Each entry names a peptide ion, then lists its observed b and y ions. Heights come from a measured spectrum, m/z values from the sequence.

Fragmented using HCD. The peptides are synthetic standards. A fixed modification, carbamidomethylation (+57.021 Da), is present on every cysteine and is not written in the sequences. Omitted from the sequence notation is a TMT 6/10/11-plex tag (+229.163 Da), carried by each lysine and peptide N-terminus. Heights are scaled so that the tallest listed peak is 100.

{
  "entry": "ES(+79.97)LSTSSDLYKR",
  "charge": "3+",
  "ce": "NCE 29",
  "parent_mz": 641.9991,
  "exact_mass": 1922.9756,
  "data": {"175.119": [10.0, "y1+"], "266.692": [1.0, "y2++"], "348.224": [3.0, "y3++"], "359.213": [9.0, "b1+"], "404.766": [100.0, "y4++"], "462.279": [3.0, "y5++"], "505.795": [2.0, "y6++"], "526.211": [5.0, "b2+"], "549.311": [4.0, "y7++"], "599.835": [7.0, "y8++"], "639.295": [1.0, "b3+"], "643.351": [15.0, "y9++"], "699.893": [26.0, "y10++"], "783.392": [2.0, "y11++"], "875.439": [3.0, "b11++"], "1116.466": [7.0, "b8+"]}
}

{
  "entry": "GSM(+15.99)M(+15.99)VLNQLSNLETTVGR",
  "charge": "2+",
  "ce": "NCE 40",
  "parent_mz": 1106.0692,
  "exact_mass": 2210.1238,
  "data": {"175.119": [73.0, "y1+"], "232.140": [35.0, "y2+"], "287.192": [54.0, "b1+"], "331.209": [30.0, "y3+"], "374.224": [92.0, "b2+"], "432.257": [30.0, "y4+"], "521.259": [26.0, "b3+"], "533.304": [100.0, "y5+"], "662.347": [24.0, "y6+"], "668.294": [6.0, "b4+"], "767.363": [13.0, "b5+"], "775.431": [23.0, "y7+"], "880.447": [9.0, "b6+"], "889.474": [29.0, "y8+"], "976.506": [49.0, "y9+"], "1089.590": [51.0, "y10+"], "1217.648": [33.0, "y11+"], "1331.691": [65.0, "y12+"], "1444.775": [52.0, "y13+"], "1543.844": [30.0, "y14+"], "1779.882": [7.0, "b14+"]}
}

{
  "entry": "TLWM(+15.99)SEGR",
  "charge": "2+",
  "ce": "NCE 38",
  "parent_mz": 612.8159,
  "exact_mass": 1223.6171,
  "data": {"175.119": [38.0, "y1+"], "232.140": [100.0, "y2+"], "331.218": [56.0, "b1+"], "361.183": [15.0, "y3+"], "444.302": [70.0, "b2+"], "448.215": [17.0, "y4+"], "595.250": [2.0, "y5+"], "630.381": [40.0, "b3+"], "777.417": [3.0, "b4+"], "864.449": [2.0, "b5+"], "993.491": [2.0, "b6+"]}
}

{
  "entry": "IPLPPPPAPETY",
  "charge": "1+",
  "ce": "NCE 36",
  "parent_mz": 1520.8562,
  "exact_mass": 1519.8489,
  "data": {"283.129": [3.0, "y2+"], "343.254": [49.0, "b1+"], "440.307": [17.0, "b2+"], "509.224": [22.0, "y4+"], "553.391": [49.0, "b3+"], "580.261": [5.0, "y5+"], "650.444": [8.0, "b4+"], "677.314": [11.0, "y6+"], "747.497": [2.0, "b5+"], "774.367": [100.0, "y7+"], "871.420": [44.0, "y8+"], "968.472": [41.0, "y9+"]}
}

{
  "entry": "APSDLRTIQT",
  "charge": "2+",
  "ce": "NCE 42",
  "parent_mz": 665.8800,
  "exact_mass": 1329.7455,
  "data": {"120.066": [3.0, "y1+"], "248.124": [4.0, "y2+"], "301.207": [58.0, "b1+"], "398.260": [2.0, "b2+"], "435.256": [8.0, "b6++"], "485.292": [8.0, "b3+"], "485.780": [3.0, "b7++"], "542.322": [2.0, "b8++"], "600.319": [100.0, "b4+"], "606.351": [4.0, "b9++"], "618.357": [4.0, "y5+"], "713.403": [19.0, "b5+"], "731.441": [93.0, "y6+"], "846.468": [3.0, "y7+"], "933.500": [4.0, "y8+"], "1030.553": [26.0, "y9+"]}
}

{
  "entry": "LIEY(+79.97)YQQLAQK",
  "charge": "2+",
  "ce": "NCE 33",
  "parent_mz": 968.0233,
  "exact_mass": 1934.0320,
  "data": {"343.254": [100.0, "b1+"], "376.276": [73.0, "y1+"], "456.338": [70.0, "b2+"], "504.334": [51.0, "y2+"], "575.371": [68.0, "y3+"], "585.381": [48.0, "b3+"], "688.456": [31.0, "y4+"], "816.514": [24.0, "y5+"], "828.411": [26.0, "b4+"], "944.573": [22.0, "y6+"], "991.474": [19.0, "b5+"], "1107.636": [18.0, "y7+"], "1119.532": [16.0, "b6+"], "1247.591": [22.0, "b7+"], "1350.666": [13.0, "y8+"], "1360.675": [20.0, "b8+"], "1431.712": [16.0, "b9+"], "1479.708": [16.0, "y9+"], "1559.771": [10.0, "b10+"], "1592.792": [17.0, "y10+"]}
}

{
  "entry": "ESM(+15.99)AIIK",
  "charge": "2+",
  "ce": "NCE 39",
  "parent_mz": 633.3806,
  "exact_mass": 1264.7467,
  "data": {"359.213": [77.0, "b1+"], "376.276": [100.0, "y1+"], "446.245": [34.0, "b2+"], "489.360": [71.0, "y2+"], "593.280": [8.0, "b3+"], "602.444": [29.0, "y3+"], "664.317": [15.0, "b4+"], "673.481": [35.0, "y4+"], "777.401": [14.0, "b5+"], "890.485": [7.0, "b6+"], "907.548": [4.0, "y6+"]}
}

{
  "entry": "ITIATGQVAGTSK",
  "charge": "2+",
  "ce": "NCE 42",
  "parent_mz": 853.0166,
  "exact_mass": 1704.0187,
  "data": {"343.254": [75.0, "b1+"], "376.276": [28.0, "y1+"], "444.302": [100.0, "b2+"], "463.308": [29.0, "y2+"], "557.386": [46.0, "b3+"], "564.355": [15.0, "y3+"], "621.377": [36.0, "y4+"], "628.423": [42.0, "b4+"], "692.414": [37.0, "y5+"], "729.471": [15.0, "b5+"], "786.492": [13.0, "b6+"], "791.482": [16.0, "y6+"], "914.551": [25.0, "b7+"], "919.541": [4.0, "y7+"], "976.562": [11.0, "y8+"], "1013.619": [8.0, "b8+"], "1077.610": [8.0, "y9+"], "1084.656": [4.0, "b9+"], "1141.678": [2.0, "b10+"], "1148.647": [8.0, "y10+"], "1261.731": [2.0, "y11+"], "1362.779": [3.0, "y12+"]}
}

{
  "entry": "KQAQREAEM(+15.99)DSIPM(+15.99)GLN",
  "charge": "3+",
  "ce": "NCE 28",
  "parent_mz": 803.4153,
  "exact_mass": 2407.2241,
  "data": {"133.061": [7.0, "y1+"], "246.145": [2.0, "y2+"], "303.166": [2.0, "y3+"], "547.254": [56.0, "y5+"], "600.367": [1.0, "b6++"], "660.339": [1.0, "y6+"], "773.924": [1.0, "b9++"], "831.438": [13.0, "b10++"], "874.954": [38.0, "b11++"], "931.496": [100.0, "b12++"], "1053.540": [5.0, "b14++"], "1082.051": [7.0, "b15++"], "1138.593": [2.0, "b16++"]}
}